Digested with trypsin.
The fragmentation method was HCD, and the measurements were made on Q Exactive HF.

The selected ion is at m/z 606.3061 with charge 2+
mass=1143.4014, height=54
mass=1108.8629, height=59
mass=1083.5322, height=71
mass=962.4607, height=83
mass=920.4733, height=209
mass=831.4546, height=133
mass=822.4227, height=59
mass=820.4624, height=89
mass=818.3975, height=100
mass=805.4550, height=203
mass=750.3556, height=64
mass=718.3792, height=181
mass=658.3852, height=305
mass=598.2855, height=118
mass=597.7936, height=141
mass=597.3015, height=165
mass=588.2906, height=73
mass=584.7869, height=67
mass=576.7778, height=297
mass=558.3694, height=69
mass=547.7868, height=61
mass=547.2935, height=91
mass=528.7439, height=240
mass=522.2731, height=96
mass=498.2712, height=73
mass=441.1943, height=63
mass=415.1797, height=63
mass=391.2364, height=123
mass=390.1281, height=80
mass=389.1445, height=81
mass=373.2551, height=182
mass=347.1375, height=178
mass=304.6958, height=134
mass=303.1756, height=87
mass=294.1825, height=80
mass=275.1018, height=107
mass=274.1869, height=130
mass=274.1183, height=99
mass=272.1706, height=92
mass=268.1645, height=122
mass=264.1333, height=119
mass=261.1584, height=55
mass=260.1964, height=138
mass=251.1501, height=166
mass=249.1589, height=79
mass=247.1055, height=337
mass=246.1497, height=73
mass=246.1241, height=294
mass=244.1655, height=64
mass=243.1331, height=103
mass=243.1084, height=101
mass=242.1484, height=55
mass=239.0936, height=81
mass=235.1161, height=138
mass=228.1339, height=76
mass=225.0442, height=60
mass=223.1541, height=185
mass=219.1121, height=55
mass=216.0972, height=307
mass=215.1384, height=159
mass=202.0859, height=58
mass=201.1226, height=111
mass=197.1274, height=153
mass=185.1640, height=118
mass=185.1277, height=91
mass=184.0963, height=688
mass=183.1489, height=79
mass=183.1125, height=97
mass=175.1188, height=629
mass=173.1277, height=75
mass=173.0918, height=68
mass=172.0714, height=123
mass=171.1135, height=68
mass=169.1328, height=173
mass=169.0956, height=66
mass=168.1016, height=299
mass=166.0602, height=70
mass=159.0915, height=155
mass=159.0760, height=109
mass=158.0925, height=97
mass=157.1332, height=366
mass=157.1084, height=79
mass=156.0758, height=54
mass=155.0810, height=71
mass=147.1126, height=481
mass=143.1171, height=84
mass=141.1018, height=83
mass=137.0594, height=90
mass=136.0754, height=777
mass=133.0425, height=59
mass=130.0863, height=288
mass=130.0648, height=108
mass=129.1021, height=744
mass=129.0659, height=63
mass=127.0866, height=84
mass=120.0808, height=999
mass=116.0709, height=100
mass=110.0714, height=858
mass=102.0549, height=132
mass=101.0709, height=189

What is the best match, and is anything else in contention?
QYDFGK[Succinyl]VVR
Probability correct: 99%

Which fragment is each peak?
101.0709 a_1; 120.0808 immonium F; 136.0754 immonium Y; 157.1084 y_1-H2O; 158.0925 y_1-NH3; 175.1188 y_1; 264.1333 a_2; 274.1183 b_2-H2O; 274.1869 y_2; 275.1018 b_2-NH3; 373.2551 y_3; 389.1445 b_3-H2O; 390.1281 b_3-NH3; 597.3015 p-H2O++; 597.7936 p-NH3++; 658.3852 y_5; 805.4550 y_6; 920.4733 y_7